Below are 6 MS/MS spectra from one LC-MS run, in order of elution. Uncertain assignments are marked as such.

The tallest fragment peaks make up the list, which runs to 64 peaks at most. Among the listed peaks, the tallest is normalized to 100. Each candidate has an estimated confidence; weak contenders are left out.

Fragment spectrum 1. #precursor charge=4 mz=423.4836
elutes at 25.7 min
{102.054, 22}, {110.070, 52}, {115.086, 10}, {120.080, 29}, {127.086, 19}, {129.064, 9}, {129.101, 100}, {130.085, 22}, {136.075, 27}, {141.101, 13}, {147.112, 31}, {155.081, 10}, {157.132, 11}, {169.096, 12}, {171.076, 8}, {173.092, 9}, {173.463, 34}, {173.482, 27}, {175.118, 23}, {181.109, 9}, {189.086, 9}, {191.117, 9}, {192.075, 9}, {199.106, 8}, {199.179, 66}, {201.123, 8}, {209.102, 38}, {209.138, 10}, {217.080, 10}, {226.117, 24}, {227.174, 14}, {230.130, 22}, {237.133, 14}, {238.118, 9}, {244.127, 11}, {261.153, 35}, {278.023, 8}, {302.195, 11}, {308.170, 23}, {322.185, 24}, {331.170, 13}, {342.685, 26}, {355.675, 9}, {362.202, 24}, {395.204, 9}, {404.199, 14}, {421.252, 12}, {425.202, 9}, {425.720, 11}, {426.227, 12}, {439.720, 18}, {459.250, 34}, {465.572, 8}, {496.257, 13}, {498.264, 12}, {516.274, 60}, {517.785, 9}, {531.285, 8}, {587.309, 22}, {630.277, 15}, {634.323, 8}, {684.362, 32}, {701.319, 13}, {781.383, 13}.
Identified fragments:
- 102.054: immonium E
- 110.070: immonium H
- 129.101: y1-H2O
- 130.085: y1-NH3
- 147.112: y1
- 173.092: y3-NH3++
- 199.179: a2
- 226.117: PAG internal
- 227.174: b2
- 230.130: y4++
- 244.127: y2-NH3
- 261.153: y2
- 308.170: AHV internal
- 322.185: IAH internal
- 342.685: y7++
- 362.202: y3
- 395.204: AHVS internal
- 421.252: IAHV internal
- 459.250: y4
- 498.264: y5-H2O
- 516.274: y5
- 587.309: y6
- 684.362: y7
Best candidate: LIAHVSKEEPAGPTNK, secure

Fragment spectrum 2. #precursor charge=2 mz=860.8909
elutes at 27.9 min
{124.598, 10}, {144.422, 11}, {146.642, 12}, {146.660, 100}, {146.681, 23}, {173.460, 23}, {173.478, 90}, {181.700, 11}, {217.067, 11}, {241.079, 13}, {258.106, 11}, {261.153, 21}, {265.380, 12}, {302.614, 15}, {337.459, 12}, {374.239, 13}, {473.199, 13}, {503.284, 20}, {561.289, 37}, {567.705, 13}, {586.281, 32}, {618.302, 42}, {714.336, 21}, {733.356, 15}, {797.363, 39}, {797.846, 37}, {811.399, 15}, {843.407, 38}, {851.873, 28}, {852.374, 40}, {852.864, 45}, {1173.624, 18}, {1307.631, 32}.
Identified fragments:
- 241.079: b2-NH3
- 258.106: b2
- 261.153: y2
- 374.239: y3
- 503.284: y4
- 851.873: p-H2O++
- 852.374: p-NH3++
Best candidate: QEEEMQAKDEELNK, probable

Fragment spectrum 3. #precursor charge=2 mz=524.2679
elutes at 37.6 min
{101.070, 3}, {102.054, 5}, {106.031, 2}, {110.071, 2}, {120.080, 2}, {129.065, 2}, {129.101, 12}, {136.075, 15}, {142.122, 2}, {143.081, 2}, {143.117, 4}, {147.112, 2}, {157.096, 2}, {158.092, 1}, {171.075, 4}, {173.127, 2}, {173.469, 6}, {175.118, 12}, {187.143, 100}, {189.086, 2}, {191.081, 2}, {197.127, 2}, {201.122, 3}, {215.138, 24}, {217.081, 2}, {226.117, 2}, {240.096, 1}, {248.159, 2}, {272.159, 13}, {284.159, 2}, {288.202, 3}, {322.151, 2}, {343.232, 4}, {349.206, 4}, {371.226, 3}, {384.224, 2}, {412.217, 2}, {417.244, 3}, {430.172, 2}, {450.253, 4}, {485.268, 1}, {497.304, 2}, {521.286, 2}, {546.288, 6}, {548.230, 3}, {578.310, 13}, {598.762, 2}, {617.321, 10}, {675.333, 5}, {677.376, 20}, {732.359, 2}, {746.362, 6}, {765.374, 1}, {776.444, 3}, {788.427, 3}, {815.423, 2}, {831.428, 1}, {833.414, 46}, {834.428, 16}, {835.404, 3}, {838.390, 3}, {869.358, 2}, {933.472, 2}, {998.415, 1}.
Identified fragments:
- 102.054: immonium E
- 158.092: y1-NH3
- 173.127: LS-CO internal
- 175.118: y1
- 187.143: a2
- 189.086: SE-CO internal
- 197.127: b2-H2O
- 201.122: LS internal
- 215.138: b2
- 217.081: SE internal
- 284.159: b3-H2O
- 417.244: y3
- 546.288: y4
- 617.321: y5
- 746.362: y6
Best candidate: TLSEAEIER, secure
Apparently also in the isolation window: TLGVVGATTTK, 2+, precursor 524.31. Ions: y1 147.112, y2 248.159, b3 272.159, y3 349.206, b4 371.226, y4 450.253, y5 521.286, y6 578.310, y7 677.376, y8 776.444

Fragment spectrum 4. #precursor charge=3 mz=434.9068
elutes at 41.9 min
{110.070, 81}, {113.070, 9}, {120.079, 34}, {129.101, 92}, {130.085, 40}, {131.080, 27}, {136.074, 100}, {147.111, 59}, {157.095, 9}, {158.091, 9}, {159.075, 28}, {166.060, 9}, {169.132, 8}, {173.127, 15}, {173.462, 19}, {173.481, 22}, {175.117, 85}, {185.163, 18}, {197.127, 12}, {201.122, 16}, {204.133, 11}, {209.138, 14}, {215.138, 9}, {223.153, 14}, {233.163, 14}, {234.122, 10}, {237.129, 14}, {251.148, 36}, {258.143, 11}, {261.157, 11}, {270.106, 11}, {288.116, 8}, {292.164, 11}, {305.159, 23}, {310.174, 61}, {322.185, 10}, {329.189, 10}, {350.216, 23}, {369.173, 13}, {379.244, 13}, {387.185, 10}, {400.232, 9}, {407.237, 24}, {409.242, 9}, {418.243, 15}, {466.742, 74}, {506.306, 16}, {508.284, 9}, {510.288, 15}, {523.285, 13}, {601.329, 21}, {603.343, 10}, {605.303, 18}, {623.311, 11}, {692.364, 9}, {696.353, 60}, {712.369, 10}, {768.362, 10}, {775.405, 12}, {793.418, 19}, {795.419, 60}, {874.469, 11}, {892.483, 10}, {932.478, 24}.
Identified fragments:
- 110.070: immonium H
- 129.101: y1-H2O
- 130.085: y1-NH3
- 131.080: a2
- 136.074: immonium Y
- 147.111: y1
- 157.095: GV internal
- 159.075: b2
- 173.127: TV-CO internal
- 201.122: TV internal
- 223.153: LH-CO internal
- 251.148: LH internal
- 258.143: b3
- 270.106: GET-H2O internal
- 288.116: GET internal
- 292.164: y2-H2O
- 310.174: y2
- 350.216: VLH internal
- 387.185: VGET internal
- 407.237: GVLH internal
- 409.242: y3
- 466.742: y8++
- 508.284: b5
- 510.288: y4
- 523.285: y9++
- 601.329: y11++
- 696.353: y6
- 775.405: b8-H2O
- 793.418: b8
- 795.419: y7
- 932.478: y8
Best candidate: TGVLHVGETVYK, secure

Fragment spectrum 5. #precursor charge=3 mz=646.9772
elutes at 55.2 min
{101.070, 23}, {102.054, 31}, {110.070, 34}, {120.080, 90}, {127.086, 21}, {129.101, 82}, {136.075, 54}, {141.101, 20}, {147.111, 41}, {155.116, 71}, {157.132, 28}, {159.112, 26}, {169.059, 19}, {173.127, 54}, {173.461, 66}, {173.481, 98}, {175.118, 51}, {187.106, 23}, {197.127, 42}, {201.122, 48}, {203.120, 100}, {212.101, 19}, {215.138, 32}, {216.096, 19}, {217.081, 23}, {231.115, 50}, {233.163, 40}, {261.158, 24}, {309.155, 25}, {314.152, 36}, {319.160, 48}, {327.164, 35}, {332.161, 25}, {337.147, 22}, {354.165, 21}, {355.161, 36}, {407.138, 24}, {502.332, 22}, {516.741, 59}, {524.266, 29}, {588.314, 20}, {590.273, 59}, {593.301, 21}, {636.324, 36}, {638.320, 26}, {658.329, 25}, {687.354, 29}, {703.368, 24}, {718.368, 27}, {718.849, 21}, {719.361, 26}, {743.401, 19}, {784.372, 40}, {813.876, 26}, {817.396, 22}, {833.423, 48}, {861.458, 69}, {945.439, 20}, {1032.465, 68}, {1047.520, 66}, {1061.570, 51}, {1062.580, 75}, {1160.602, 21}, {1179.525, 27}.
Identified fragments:
- 101.070: immonium Q
- 102.054: a1
- 129.101: y1-H2O
- 147.111: y1
- 159.112: y3++
- 169.059: b2-H2O
- 355.161: b4-H2O
- 502.332: y5
- 524.266: y10++
- 636.324: y12-NH3++
- 833.423: y8
- 1047.520: y10
- 1160.602: y11
Best candidate: EGSVM(ox)MQIDVDTDKGGLK, uncertain / EGSVMM(ox)QIDVDTDKGGLK, outside chance
Apparently also in the isolation window: IFSEEHDLFR, 2+, precursor 646.82. Ions: y1 175.118, b2 261.158, y5 687.354, y7 945.439, y8 1032.465, y9 1179.525

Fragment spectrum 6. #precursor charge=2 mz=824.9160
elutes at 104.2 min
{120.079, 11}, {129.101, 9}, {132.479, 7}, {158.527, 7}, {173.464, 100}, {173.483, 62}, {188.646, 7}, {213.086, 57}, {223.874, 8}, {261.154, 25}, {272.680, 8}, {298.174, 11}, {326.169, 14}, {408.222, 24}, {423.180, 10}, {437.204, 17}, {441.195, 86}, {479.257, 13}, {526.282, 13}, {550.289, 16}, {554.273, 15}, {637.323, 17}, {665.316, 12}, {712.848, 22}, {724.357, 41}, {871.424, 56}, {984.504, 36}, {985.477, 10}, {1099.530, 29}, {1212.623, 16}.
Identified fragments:
- 120.079: immonium F
- 129.101: y1-H2O
- 213.086: PD internal
- 261.154: y3
- 326.169: IPD internal
- 408.222: y4
- 437.204: b4
- 441.195: PDLD internal
- 479.257: y5
- 550.289: b5
- 554.273: PDLDL internal
- 637.323: y7
- 665.316: b6
- 712.848: y14++
- 724.357: y8
- 871.424: y9
- 984.504: y10
- 1099.530: b10
- 1212.623: y12
Best candidate: (pyro)-QIPDLDLFSSAAFGGK, secure

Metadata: The sample was taken from Labeo rohita. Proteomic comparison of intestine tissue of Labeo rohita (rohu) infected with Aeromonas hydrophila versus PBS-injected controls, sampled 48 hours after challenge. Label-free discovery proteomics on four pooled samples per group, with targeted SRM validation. Sample details: material: intestine tissue; treatment: vehicle (PBS injection); time: 48 hours post infection. The digest was prepared with trypsin. Instrument: Orbitrap Fusion, HCD.